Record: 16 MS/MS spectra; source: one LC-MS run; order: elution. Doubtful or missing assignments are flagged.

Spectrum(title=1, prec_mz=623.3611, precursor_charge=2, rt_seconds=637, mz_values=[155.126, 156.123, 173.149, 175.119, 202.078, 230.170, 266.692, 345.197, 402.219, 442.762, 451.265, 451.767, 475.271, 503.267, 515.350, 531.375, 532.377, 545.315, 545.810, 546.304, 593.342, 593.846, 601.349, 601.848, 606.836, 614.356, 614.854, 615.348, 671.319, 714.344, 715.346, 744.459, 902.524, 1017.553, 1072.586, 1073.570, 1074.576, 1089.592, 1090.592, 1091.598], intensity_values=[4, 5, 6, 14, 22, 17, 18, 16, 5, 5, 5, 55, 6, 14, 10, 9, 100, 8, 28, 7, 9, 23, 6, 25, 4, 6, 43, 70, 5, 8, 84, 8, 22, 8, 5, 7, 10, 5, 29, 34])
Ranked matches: no peptide assigned

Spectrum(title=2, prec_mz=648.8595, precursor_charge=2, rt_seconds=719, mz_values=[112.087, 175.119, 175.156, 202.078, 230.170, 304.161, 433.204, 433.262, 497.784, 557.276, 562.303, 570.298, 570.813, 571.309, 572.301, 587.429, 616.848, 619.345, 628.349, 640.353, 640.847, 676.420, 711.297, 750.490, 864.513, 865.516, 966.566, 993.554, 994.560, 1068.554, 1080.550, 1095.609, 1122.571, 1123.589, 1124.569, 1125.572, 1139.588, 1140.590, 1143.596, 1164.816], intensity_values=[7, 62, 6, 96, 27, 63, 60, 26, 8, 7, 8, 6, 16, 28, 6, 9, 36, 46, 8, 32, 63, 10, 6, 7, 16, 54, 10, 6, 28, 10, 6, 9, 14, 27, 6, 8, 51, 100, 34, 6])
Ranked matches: not identified

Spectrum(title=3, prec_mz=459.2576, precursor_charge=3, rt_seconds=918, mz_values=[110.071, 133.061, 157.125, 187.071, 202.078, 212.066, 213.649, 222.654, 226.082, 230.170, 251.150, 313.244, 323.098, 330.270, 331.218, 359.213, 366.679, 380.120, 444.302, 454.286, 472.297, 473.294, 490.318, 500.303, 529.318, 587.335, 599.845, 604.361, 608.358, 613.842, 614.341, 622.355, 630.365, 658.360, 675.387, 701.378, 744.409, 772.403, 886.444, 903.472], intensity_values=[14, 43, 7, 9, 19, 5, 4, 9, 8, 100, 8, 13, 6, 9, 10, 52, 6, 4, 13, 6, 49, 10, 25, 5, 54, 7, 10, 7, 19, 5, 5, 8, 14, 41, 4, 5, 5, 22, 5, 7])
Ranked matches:
1. [TMT6plex]-EIGENNK[TMT6plex]N	high, 98%
Theoretical neutral mass: 1374.7509 Da
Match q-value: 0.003
Identified fragments:
133.06,y1
187.07,internal GE
230.17,whole tag
331.22,a1
359.21,b1
444.30,a2
454.29,b2-H2O
472.30,b2
473.29,y2-NH3
490.32,y2
529.32,b3
587.34,y3-NH3
604.36,y3
613.84,b7-NH3++
614.34,b7-NH3++ isotope
622.36,b7++
630.37,a4
658.36,b4
701.38,y4-NH3
744.41,a5
772.40,b5
886.44,b6

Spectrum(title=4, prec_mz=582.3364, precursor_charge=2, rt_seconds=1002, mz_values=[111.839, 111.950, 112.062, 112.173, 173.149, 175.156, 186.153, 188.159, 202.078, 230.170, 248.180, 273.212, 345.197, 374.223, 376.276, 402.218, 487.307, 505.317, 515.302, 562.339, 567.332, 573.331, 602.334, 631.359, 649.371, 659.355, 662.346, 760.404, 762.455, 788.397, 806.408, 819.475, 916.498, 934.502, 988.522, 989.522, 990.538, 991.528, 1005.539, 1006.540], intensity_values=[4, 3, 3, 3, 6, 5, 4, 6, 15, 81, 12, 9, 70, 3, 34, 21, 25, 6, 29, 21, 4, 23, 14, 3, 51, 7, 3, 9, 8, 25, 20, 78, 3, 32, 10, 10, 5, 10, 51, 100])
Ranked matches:
1. [TMT6plex]-DGISGEK[TMT6plex]	fairly high, 95%
Theoretical neutral mass: 1162.6599 Da
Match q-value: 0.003
Identified fragments:
230.17,whole tag
345.20,b1
374.22,a2
376.28,y1
402.22,b2
487.31,a3
505.32,y2
515.30,b3
562.34,y3
573.33,parent-H2O++
602.33,b4
631.36,y4-H2O
649.37,y4
659.36,b5
760.40,a6
762.46,y5
788.40,b6
819.48,y6

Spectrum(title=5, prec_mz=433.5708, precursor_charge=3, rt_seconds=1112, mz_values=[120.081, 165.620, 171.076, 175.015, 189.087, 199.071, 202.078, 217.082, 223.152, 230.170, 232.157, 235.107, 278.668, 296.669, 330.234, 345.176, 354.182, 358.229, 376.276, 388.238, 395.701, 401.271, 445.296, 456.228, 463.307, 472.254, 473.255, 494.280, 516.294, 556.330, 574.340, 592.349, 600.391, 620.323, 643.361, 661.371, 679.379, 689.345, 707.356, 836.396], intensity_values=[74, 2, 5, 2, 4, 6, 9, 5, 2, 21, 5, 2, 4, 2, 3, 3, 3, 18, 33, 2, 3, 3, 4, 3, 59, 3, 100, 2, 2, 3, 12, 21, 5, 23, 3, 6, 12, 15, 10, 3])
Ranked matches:
1. [TMT6plex]-QDFSESK[TMT6plex]	fairly high, 90%
Theoretical neutral mass: 1297.6920 Da
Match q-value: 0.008
Identified fragments:
120.08,Imm-F
189.09,internal SE-CO
199.07,internal SE-H2O
217.08,internal SE
223.15,y2-H2O++
230.17,whole tag
232.16,y2++
235.11,internal FS
330.23,a1
358.23,b1
376.28,y1
445.30,y2-H2O
456.23,b2-NH3
463.31,y2
473.26,b2
574.34,y3-H2O
592.35,y3
620.32,b3
661.37,y4-H2O
679.38,y4
689.35,b4-H2O
707.36,b4
836.40,b5

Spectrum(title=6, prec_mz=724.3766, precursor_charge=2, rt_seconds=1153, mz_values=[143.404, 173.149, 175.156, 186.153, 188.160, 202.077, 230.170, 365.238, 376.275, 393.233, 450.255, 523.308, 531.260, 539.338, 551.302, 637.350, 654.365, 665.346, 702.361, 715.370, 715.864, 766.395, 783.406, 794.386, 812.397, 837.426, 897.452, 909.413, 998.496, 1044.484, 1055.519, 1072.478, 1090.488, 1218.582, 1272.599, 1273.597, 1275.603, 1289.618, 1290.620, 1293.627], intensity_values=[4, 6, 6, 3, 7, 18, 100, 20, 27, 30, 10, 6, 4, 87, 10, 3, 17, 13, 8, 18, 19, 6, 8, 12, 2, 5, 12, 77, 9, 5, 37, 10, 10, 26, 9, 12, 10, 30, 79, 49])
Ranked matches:
1. [TMT6plex]-YGTNEDYK[TMT6plex]	high, 99%
Theoretical neutral mass: 1446.7397 Da
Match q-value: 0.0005
Identified fragments:
230.17,whole tag
365.24,a1
376.28,y1
393.23,b1
450.26,b2
523.31,a3
539.34,y2
551.30,b3
637.35,a4
654.37,y3
665.35,b4
715.37,parent-H2O++
715.86,parent-NH3++
766.40,a5
783.41,y4
794.39,b5
897.45,y5
909.41,b6
998.50,y6
1044.48,a7
1055.52,y7
1072.48,b7

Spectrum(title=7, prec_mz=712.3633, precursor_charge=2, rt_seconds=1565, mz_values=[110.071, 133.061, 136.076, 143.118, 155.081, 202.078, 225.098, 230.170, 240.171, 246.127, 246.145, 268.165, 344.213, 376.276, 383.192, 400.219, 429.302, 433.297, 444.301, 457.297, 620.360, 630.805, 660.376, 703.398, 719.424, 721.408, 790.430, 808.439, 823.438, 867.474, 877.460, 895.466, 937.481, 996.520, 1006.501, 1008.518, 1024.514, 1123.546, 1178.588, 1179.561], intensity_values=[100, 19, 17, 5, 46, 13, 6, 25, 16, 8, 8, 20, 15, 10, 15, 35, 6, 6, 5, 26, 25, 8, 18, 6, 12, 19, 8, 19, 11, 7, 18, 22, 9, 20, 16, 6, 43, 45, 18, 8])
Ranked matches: unidentified

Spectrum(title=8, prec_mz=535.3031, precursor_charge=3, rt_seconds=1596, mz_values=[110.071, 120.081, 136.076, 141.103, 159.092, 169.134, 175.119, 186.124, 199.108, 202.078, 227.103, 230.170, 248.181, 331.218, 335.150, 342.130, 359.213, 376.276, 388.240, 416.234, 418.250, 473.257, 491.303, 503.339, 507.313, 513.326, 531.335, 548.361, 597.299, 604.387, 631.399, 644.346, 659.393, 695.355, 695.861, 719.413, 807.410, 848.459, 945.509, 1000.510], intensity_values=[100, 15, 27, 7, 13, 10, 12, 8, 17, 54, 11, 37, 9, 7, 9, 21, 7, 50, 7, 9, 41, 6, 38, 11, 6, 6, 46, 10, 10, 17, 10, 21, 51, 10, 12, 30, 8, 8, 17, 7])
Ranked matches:
1. [TMT6plex]-TSIQPEDLDK[TMT6plex]	high, 99%
Theoretical neutral mass: 1602.8870 Da
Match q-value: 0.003
Identified fragments:
199.11,internal PE-CO
227.10,internal PE
230.17,whole tag
331.22,b1
342.13,internal PED
376.28,y1
418.25,b2
473.26,y6++
491.30,y2
503.34,a3
513.33,b3-H2O
531.34,b3
604.39,y3
631.40,a4
659.39,b4
719.41,y4
848.46,y5
945.51,y6
1000.51,b7

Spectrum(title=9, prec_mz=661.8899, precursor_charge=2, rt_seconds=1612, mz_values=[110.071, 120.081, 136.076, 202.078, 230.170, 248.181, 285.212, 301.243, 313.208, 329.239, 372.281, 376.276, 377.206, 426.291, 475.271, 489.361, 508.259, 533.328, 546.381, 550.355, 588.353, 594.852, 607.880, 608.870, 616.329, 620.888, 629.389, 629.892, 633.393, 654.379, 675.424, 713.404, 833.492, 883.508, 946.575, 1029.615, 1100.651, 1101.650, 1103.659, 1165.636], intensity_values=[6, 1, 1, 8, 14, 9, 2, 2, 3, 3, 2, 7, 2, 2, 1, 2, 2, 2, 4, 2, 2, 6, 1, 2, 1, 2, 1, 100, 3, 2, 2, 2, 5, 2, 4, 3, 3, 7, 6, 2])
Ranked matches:
1. [TMT6plex]-M[Oxidation]LGTEGLK[TMT6plex]	fairly high, 90%
Theoretical neutral mass: 1321.7681 Da
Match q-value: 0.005
Identified fragments:
230.17,whole tag
376.28,y1
377.21,b1
426.29,b2-CH4SO
489.36,y2
546.38,y3
629.89,parent-CH4SO++
675.42,y4
713.40,b5-CH4SO
833.49,y6
883.51,b7-CH4SO
946.58,y7

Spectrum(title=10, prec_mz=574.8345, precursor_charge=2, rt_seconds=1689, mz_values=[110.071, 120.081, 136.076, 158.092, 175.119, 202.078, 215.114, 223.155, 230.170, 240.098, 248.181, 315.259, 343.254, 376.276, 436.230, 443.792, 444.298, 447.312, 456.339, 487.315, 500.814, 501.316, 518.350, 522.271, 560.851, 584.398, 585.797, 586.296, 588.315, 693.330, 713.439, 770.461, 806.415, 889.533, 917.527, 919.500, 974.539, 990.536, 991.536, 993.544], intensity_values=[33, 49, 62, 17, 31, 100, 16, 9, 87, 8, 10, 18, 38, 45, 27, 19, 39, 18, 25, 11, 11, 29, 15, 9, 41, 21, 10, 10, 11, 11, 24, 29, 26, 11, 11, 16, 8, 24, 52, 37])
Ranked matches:
1. [TMT6plex]-LIQEGFGR	fairly high, 95%
Theoretical neutral mass: 1147.6552 Da
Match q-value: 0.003
Identified fragments:
120.08,Imm-F
158.09,y1-NH3
175.12,y1
215.11,y2-NH3
230.17,whole tag
315.26,a1
343.25,b1
436.23,y4
456.34,b2
584.40,b3
693.33,y6
713.44,b4
770.46,b5
806.42,y7
889.53,a6
917.53,b6

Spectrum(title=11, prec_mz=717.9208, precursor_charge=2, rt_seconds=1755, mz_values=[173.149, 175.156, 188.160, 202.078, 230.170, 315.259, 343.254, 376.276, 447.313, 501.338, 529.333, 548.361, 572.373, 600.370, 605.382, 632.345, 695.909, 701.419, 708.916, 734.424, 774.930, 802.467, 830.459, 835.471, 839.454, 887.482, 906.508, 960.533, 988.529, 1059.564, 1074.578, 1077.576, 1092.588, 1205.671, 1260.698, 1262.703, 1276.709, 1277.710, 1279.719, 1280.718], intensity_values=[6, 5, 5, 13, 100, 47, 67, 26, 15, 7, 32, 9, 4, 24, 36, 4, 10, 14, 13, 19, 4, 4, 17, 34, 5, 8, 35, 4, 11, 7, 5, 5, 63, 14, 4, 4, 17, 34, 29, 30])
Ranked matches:
1. [TMT6plex]-IWATEGTAK[TMT6plex]	high, 99%
Theoretical neutral mass: 1433.8284 Da
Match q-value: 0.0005
Identified fragments:
230.17,whole tag
315.26,a1
343.25,b1
376.28,y1
447.31,y2
501.34,a2
529.33,b2
548.36,y3
572.37,a3
600.37,b3
605.38,y4
701.42,b4
708.92,parent-H2O++
734.42,y5
802.47,a5
830.46,b5
835.47,y6
887.48,b6
906.51,y7
960.53,a7
988.53,b7
1059.56,b8
1074.58,y8-H2O
1092.59,y8

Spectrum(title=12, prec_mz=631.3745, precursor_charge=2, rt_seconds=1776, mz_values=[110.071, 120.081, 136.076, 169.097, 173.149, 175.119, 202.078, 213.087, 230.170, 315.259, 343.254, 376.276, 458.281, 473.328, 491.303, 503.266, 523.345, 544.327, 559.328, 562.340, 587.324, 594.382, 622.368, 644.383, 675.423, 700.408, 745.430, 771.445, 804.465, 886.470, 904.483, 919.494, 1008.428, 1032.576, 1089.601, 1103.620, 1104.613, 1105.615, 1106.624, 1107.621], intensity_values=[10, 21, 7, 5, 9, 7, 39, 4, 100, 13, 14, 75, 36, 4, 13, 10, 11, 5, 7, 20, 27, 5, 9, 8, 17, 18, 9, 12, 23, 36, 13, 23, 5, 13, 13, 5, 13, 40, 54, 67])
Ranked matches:
1. [TMT6plex]-IDELADK[TMT6plex]	fairly high, 90%
Theoretical neutral mass: 1260.7331 Da
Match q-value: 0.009
Identified fragments:
230.17,whole tag
315.26,a1
343.25,b1
376.28,y1
458.28,b2
491.30,y2
544.33,y3-H2O
559.33,a3
562.34,y3
587.32,b3
622.37,parent-H2O++
675.42,y4
700.41,b4
771.45,b5
804.47,y5
886.47,b6
919.49,y6

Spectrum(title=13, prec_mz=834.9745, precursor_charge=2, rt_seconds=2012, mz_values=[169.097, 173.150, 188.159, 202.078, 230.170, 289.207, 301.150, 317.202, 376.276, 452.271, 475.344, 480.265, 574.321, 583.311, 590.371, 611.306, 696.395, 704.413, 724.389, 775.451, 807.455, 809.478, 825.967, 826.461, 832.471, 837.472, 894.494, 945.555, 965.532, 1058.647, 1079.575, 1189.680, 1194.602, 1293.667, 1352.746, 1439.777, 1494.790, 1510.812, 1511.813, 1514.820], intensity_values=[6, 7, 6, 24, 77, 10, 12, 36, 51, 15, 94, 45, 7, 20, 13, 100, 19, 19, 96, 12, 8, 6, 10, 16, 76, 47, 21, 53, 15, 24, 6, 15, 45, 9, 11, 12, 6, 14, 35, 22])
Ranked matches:
1. [TMT6plex]-SYMIIGANDVK[TMT6plex]	high, 99%
Theoretical neutral mass: 1667.9322 Da
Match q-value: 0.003
Identified fragments:
230.17,whole tag
289.21,a1
317.20,b1
376.28,y1
452.27,a2
475.34,y2
480.27,b2
583.31,a3
590.37,y3
611.31,b3
696.40,a4
704.41,y4
724.39,b4
775.45,y5
809.48,a5
825.97,parent-H2O++
826.46,parent-NH3++
832.47,y6
837.47,b5
894.49,b6
945.56,y7
965.53,b7
1058.65,y8
1079.58,b8
1189.68,y9
1194.60,b9
1293.67,b10
1352.75,y10

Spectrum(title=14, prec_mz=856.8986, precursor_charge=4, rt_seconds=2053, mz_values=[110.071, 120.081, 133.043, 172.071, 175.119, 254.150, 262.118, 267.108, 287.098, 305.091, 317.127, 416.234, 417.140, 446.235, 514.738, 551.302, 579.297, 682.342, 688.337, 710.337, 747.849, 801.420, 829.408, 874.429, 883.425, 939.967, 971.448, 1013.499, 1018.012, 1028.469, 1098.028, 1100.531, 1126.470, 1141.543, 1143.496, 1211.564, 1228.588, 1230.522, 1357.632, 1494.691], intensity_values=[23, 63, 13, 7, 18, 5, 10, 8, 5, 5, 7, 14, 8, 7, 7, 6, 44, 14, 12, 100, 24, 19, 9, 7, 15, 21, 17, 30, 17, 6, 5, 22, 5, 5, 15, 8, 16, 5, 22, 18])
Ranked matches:
1. [TMT6plex]-GEYMFNGDSC[Carbamidomethyl]GVISAIHEQSPDINQGVDR	high, 99%
Theoretical neutral mass: 3423.5663 Da
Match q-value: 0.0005
Identified fragments:
110.07,Imm-H
120.08,Imm-F
133.04,Imm-C(cam)
172.07,internal NG
175.12,y1
262.12,internal FN
267.11,internal HE
287.10,internal NGD
305.09,internal SC[Carbamidomethyl]G
317.13,internal C[Carbamidomethyl]GV
416.23,b2
446.24,y4
551.30,a3
579.30,b3
682.34,a4
688.34,y6
710.34,b4
747.85,y13++
801.42,y7
883.43,y16++
939.97,y17++
971.45,b6
1013.50,y9
1018.01,y19++
1028.47,b7
1098.03,y20++
1100.53,y10
1126.47,b8-NH3
1141.54,y21++
1143.50,b8
1211.56,y11-NH3
1228.59,y11
1230.52,b9
1357.63,y12
1494.69,y13

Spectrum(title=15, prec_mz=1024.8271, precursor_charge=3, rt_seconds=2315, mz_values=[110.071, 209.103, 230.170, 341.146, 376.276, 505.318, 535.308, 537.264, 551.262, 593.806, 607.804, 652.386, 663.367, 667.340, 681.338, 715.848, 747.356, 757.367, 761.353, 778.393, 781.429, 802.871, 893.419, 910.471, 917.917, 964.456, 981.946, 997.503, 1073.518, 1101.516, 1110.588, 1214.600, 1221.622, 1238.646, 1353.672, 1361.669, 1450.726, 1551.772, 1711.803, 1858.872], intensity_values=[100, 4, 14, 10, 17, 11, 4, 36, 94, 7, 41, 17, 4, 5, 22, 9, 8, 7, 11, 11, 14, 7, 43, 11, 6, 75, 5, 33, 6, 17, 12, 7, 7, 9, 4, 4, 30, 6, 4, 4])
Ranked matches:
1. [TMT6plex]-GFTQDDAHLFC[Carbamidomethyl]TPDQLSEEFEK[TMT6plex]	high, 99%
Theoretical neutral mass: 3071.4588 Da
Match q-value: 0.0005
Identified fragments:
110.07,Imm-H
209.10,internal AH
230.17,whole tag
341.15,internal PDQ
376.28,y1
505.32,y2
535.31,b3
551.26,b8++
607.80,b9++
652.39,y3
663.37,b4
681.34,b10++
761.35,b11++
778.39,b5
781.43,y4
802.87,b12-H2O++
893.42,b6
910.47,y5
917.92,b14++
964.46,b7
981.95,b15++
997.50,y6
1073.52,a8
1101.52,b8
1110.59,y7
1214.60,b9
1221.62,y8-NH3
1238.65,y8
1353.67,y9
1361.67,b10
1450.73,y10
1551.77,y11
1711.80,y12
1858.87,y13

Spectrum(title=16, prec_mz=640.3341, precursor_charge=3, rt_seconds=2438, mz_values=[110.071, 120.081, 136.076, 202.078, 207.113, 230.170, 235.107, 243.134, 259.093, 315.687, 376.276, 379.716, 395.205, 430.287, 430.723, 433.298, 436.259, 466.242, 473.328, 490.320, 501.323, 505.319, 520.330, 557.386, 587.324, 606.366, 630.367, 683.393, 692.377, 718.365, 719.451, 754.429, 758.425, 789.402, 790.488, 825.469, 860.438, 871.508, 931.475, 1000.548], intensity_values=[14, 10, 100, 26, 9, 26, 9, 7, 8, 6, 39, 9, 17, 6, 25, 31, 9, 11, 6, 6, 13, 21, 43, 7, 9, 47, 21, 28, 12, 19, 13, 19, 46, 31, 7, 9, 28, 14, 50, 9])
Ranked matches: unknown
Seems to contain ions of: [TMT6plex]-VTAEQLEEAITEK[TMT6plex], 3+, precursor 640.36. Ions: y1 376.28, b2 430.29, b3 501.32, y2 505.32, y3 606.37, b4 630.37, y4 719.45, b5 758.43, y5 790.49, b6 871.51, b7 1000.55

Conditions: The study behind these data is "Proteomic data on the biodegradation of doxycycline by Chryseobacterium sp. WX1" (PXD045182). Origin (species): Chryseobacterium sp. P567. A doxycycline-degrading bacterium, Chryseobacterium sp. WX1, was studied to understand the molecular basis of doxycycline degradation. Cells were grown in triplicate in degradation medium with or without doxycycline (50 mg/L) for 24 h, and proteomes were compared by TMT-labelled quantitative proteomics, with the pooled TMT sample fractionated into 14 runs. The sample: strain: WX1; material: cells; time: 24 h; medium: doxycycline degradation medium. Digestion: trypsin. Note that the data were acquired on Orbitrap Exploris 480 with HCD fragmentation.